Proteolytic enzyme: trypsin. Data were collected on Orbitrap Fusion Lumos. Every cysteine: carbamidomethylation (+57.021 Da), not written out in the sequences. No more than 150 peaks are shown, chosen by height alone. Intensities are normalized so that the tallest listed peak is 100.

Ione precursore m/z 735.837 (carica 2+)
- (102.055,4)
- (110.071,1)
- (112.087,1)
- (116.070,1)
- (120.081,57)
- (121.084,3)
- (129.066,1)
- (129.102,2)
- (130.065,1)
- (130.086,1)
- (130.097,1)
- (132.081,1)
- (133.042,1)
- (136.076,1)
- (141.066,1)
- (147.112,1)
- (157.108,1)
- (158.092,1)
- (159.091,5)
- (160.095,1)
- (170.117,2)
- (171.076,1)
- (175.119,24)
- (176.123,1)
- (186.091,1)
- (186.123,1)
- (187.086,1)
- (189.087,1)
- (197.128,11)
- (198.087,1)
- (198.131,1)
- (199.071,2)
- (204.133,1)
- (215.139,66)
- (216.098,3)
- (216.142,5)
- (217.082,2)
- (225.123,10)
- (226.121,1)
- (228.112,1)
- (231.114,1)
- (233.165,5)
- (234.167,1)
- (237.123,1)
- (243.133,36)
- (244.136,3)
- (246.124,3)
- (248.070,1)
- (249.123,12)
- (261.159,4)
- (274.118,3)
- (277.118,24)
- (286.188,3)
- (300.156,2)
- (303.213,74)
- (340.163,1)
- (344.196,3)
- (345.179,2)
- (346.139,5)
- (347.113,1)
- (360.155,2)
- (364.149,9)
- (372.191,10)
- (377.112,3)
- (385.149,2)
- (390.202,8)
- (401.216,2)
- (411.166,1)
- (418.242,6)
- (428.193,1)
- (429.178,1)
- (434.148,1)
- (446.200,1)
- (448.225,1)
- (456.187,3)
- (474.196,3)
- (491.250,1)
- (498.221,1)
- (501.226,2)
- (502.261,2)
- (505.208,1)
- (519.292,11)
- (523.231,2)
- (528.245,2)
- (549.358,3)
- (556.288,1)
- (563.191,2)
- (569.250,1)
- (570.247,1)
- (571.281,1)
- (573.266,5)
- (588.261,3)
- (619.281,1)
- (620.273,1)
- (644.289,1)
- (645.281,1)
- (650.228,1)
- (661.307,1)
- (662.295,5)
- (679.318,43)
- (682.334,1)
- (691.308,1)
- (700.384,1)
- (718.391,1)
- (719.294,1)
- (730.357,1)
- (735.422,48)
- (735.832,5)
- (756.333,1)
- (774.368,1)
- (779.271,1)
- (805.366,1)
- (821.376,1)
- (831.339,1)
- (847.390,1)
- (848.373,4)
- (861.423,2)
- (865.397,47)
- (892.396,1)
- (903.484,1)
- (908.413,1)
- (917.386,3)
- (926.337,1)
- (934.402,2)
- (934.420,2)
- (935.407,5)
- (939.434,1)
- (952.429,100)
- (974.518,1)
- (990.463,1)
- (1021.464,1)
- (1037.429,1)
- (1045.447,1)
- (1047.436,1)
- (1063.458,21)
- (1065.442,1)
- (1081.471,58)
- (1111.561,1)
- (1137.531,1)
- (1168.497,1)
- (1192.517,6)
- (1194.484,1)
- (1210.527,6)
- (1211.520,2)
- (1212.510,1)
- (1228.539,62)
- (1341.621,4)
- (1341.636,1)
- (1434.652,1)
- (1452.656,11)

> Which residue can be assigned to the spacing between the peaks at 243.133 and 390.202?
The separation is 147.069, consistent with phenylalanine (F) at residue mass 147.068.

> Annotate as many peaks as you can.
y1 +R at 175.119, y2 +K at 303.213, y3 +D at 418.242, y4 +T at 519.292, y5 +C at 679.318, y5²⁺ at 340.163, y6 +W at 865.397, y7 +S at 952.429, y8 +E at 1081.471, y9 +F at 1228.539, y10 +L at 1341.621, b2 +EL at 243.133, b3 +F at 390.202, y1-H2O at 157.108, y1-NH3 at 158.092, y2-NH3 at 286.188, y3-NH3 at 401.216, y4-NH3 at 502.261, y5-H2O at 661.307, y5-NH3 at 662.295, y6-H2O at 847.390, y6-NH3 at 848.373, y7-H2O at 934.420, y7-NH3 at 935.407, y8-H2O at 1063.458, y9-H2O at 1210.527, b2-H2O at 225.123, b3-H2O at 372.191, b5-H2O at 588.261, a1 at 102.055, a2 at 215.139, p²⁺ at 735.832, internal-ES-CO at 189.087, internal-ES-H2O at 199.071, internal-ES at 217.082, internal-LF-CO at 233.165, internal-SW-CO at 246.124, internal-FE-CO at 249.123, internal-LF at 261.159, internal-SW at 274.118, internal-FE at 277.118, internal-TDK at 345.179, internal-FES-H2O at 346.139, internal-FES at 364.149, internal-CTD at 377.112, internal-SWC at 434.148, internal-CTDK at 505.208, internal-ESWC at 563.191, imm R-NH3 at 112.087, imm F at 120.081, imm C(cam) at 133.042, imm W at 159.091, imm F iso1 at 121.084, imm W iso1 at 160.095, y1 iso1 at 176.123, a2 iso1 at 216.142, internal-LF-CO iso1 at 234.167, b2 iso1 at 244.136, y9-H2O iso1 at 1211.520

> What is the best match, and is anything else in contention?
ELFESWCTDKR
Posterior probability: 0.99